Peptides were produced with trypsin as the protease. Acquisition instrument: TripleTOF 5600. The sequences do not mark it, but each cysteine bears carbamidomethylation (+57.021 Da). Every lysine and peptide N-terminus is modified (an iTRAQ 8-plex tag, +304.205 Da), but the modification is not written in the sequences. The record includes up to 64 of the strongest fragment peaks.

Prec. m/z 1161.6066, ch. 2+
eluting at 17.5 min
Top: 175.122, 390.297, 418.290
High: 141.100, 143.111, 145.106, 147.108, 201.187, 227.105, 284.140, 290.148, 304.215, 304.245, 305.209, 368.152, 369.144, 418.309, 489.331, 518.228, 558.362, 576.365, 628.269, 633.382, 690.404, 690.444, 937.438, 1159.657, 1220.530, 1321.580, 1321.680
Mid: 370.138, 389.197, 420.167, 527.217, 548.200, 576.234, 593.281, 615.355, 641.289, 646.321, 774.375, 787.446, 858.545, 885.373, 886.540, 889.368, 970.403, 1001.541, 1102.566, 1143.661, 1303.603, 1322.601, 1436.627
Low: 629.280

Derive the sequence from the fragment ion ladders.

In neutral form, the 2+ precursor at m/z 1161.6066 has a mass of 2321.199 Da.

From a start of water plus a proton (19.018), the y ions read from the C-terminal end:
y1 175.122: +156.104 = R
y2 290.148: +115.026 = D
y 646.321: +356.173 = an open gap
y 774.375: +128.054 = Q
y 937.438: +163.063 = Y
y 1436.627: +499.189 = an open gap
Spacing between the final y ion and MH+: 885.58 = an open gap

b-ion series, N-terminus onward, starting at 1.007 (a proton):
b1 418.290: +417.283 = L/I with the terminal +304.21
b2 489.331: +71.041 = A
b3 576.365: +87.034 = S
b4 633.382: +57.017 = G
b5 690.404: +57.022 = G
b6 787.446: +97.042 = P
b8 1001.541: +214.095 = a gap consistent with D + V

b 787.446 plus y 1436.627 differs from the neutral mass plus two protons by 99.14 = V
b 1001.541 plus y 1436.627 differs from the neutral mass plus two protons by 114.95 = D
b 1001.541 plus y 937.438 differs from the neutral mass plus two protons by 384.23 = an open gap

These steps get as far as LASGGPVD<384.23>YQ<356.173>DR, leaving the gaps open. L is written for L/I.

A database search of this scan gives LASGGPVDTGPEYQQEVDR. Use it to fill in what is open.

TGPE weighs 384.164, for the gap of 384.23.
QEV weighs 356.170, for the gap of 356.173.
Calculated mass 2321.144 Da; observed 2321.199 Da.

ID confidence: 99%
Peak annotations: 175.122 is y1, 290.148 is y2, 390.297 is a1, 418.290 is b1, 489.331 is b2, 518.228 is internal PEYQ, 558.362 is b3-H2O, 576.365 is b3, 629.280 is y5-NH3, 633.382 is b4, 646.321 is y5, 690.404 is b5, 774.375 is y6, 787.446 is b6, 886.540 is b7, 937.438 is y7, 1001.541 is b8, 1303.603 is y11-H2O, 1321.580 is y11, 1436.627 is y12